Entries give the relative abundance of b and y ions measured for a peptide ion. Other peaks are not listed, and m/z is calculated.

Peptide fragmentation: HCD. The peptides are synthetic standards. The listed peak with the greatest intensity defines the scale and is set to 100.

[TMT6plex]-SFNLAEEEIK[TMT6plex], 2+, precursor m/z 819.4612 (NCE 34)
317.202 59 b1
376.276 99 y1
464.271 29 b2
489.360 47 y2
578.314 100 b3
618.402 29 y3
691.398 63 b4
747.445 31 y4
762.435 51 b5
876.488 27 y5
891.477 48 b6
947.525 43 y6
1020.520 42 b7
1060.609 17 y7
1149.562 52 b8
1174.652 12 y8
1262.647 15 b9
1321.720 10 y9

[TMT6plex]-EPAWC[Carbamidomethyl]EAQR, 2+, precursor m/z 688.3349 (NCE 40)
175.119 81 y1
303.178 10 y2
359.213 100 b1
374.215 39 y3
456.266 14 b2
503.257 11 y4
527.303 49 b3
663.288 15 y5
713.382 32 b4
849.367 12 y6
873.413 12 b5
920.404 13 y7
1002.455 14 b6
1017.457 66 y8
1073.492 4 b7

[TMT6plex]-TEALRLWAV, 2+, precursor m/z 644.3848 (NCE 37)
118.086 1 y1
189.123 2 y2
322.698 1 y5^2
331.218 1 b1
375.203 1 y3
400.745 6 b5^2
457.287 1 b6^2
460.260 2 b2
531.298 4 b3
550.327 3 b7^2
585.845 4 b8^2
644.382 100 b4
757.472 1 y6
800.483 1 b5
828.509 3 y7
957.552 2 y8

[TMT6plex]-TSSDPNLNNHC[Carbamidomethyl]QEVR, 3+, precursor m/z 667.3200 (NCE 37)
175.119 22 y1
274.187 26 y2
331.218 4 b1
414.693 7 y6^2
418.250 4 b2
505.282 4 b3
531.289 8 y4
585.278 5 y9^2
620.309 100 b4
690.826 7 y11^2
691.319 31 y5
828.378 12 y6
831.405 29 b6
942.421 11 y7
1056.464 15 y8
1172.574 6 b9

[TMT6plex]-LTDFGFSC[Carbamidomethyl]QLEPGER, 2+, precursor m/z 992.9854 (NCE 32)
175.119 24 y1
304.162 1 y2
343.254 32 b1
361.183 1 y3
444.302 12 b2
458.236 100 y4
559.329 82 b3
587.278 7 y5
700.362 6 y6
706.397 12 b4
763.419 11 b5
828.421 3 y7
910.487 13 b6
988.452 5 y8
997.519 8 b7
1075.484 9 y9
1157.550 4 b8
1222.552 5 y10
1279.574 13 y11
1285.608 10 b9
1398.693 10 b10
1426.642 38 y12
1527.735 35 b11
1541.669 8 y13
1642.717 15 y14
1810.852 4 b14

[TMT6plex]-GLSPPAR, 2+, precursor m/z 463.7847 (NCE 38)
175.119 100 y1
287.192 15 b1
400.276 21 b2
440.262 18 y4
487.308 88 b3
527.294 12 y5
584.361 4 b4
640.378 7 y6
752.450 14 b6

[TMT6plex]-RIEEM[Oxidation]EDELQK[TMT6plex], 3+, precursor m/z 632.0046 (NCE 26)
252.671 6 y2^2
309.213 9 y3^2
314.703 10 b3^2
376.276 39 y1
379.224 17 b4^2
452.742 7 b5^2
504.334 62 y2
517.263 20 b6^2
574.776 100 b7^2
617.418 34 y3
628.398 3 b3
639.298 69 b8^2
695.840 43 b9^2
746.461 51 y4
759.869 30 b10^2
861.488 14 y5
990.531 6 y6
1137.566 3 y7
1148.546 2 b7
1277.588 6 b8
1390.672 3 b9

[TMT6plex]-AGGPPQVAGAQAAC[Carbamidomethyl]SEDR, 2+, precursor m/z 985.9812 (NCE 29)
175.119 100 y1
290.146 31 y2
301.207 55 b1
358.229 39 b2
415.250 91 b3
419.188 5 y3
506.221 15 y4
512.303 23 b4
666.251 16 y5
737.288 17 y6
737.414 48 b6
778.860 79 y15^2
807.370 3 y16^2
808.325 24 y7
835.881 6 y17^2
836.483 62 b7
907.520 57 b8
936.384 22 y8
964.541 19 b9
1007.421 11 y9
1035.578 30 b10
1064.443 60 y10
1135.480 79 y11
1163.637 33 b11
1234.548 30 y12
1305.711 27 b13
1362.607 9 y13
1459.659 50 y14
1465.742 13 b14
1552.774 3 b15
1556.712 53 y15
1613.734 23 y16
1670.755 54 y17
1681.817 15 b16
1796.844 60 b17

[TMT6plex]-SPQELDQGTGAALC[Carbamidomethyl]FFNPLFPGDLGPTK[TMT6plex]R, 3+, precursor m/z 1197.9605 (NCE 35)
175.119 8 y1
317.202 19 b1
365.742 3 y4^2
394.253 3 y5^2
450.795 38 y6^2
508.309 1 y7^2
532.377 3 y2
542.314 9 b3
585.346 29 y9^2
658.880 17 y10^2
671.356 22 b4
715.422 1 y11^2
730.477 4 y4
763.948 31 y12^2
784.440 21 b5
787.499 10 y5
820.970 6 y13^2
894.504 5 y14^2
899.467 42 b6
900.583 35 y6
968.038 3 y15^2
1015.610 5 y7
1027.526 23 b7
1048.053 3 y16^2
1072.631 5 y8
1084.547 12 b8
1104.595 3 y17^2
1169.684 100 y9
1175.633 3 y19^2
1185.595 13 b9
1242.616 9 b10
1313.653 22 b11
1316.752 29 y10
1347.207 1 y23^2
1384.691 25 b12
1404.721 3 y24^2
1429.836 9 y11
1497.775 18 b13
1526.889 48 y12
1640.932 13 y13
1657.805 5 b14
1788.001 8 y14
1804.874 3 b15
1935.069 3 y15

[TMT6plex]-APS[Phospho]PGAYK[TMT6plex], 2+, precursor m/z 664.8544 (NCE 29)
301.207 100 b1
376.276 13 y1
382.729 3 y5^2
398.260 2 b2
514.754 14 y7^2
539.339 13 y2
565.258 15 b3
610.376 6 y3
667.398 4 y4
719.333 2 b5
764.450 97 y5
790.370 3 b6
953.433 2 b7
1028.502 13 y7

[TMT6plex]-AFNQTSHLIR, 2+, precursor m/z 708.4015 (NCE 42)
175.119 100 y1
288.203 31 y2
301.207 48 b1
401.287 11 y3
448.276 21 b2
508.262 15 b7^2
538.346 7 y4
562.319 22 b3
564.804 4 b8^2
625.378 13 y5
690.377 23 b4
726.426 8 y6
791.425 25 b5
854.484 4 y7
878.457 45 b6
968.527 8 y8
1015.516 7 b7
1115.596 8 y9

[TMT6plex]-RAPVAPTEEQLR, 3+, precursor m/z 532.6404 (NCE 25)
175.119 40 y1
193.639 8 b1^2
229.158 17 b2^2
277.684 3 b3^2
288.203 4 y2
327.218 25 b4^2
362.737 82 b5^2
411.263 12 b6^2
416.262 19 y3
436.727 100 y7^2
457.308 2 b2
461.787 12 b7^2
472.246 16 y8^2
526.309 36 b8^2
545.304 14 y4
570.306 2 y10^2
590.830 33 b9^2
654.859 30 b10^2
674.347 7 y5
711.401 24 b11^2
724.467 16 b5
775.394 11 y6
872.447 37 y7

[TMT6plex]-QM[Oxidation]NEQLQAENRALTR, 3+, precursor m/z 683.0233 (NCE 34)
175.119 75 y1
358.229 25 b1
365.720 100 y6^2
650.360 50 y11^2